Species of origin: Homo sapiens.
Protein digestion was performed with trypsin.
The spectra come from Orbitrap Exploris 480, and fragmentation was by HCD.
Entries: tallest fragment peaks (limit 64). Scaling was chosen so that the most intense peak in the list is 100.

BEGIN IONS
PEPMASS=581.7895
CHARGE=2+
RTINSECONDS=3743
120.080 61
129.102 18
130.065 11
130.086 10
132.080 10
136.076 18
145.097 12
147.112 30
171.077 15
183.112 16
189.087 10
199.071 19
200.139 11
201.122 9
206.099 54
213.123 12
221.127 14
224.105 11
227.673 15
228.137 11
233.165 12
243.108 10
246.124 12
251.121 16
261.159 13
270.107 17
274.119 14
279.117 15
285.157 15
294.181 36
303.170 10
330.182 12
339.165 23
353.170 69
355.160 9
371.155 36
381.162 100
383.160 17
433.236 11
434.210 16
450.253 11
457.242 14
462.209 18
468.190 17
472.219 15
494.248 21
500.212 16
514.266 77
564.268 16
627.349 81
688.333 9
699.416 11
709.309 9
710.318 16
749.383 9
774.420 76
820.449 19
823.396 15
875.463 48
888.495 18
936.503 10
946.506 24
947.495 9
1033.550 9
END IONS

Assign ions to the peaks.
y1 = 147.11, y2 = 294.18, y3 = 457.24, y4 = 514.27, y5 = 627.35, y6 = 774.42, y7 = 875.46, y8 = 946.51, y9 = 1033.55, y1-H2O = 129.10, y1-NH3 = 130.09, b2-H2O = 199.07, b3-H2O = 270.11, b4-H2O = 371.16, b7-H2O = 688.33, a2 = 189.09, internal-FL-CO = 233.17, internal-FL = 261.16, immonium F = 120.08, immonium Y = 136.08

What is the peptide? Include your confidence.
ESATFLGYFK (99%)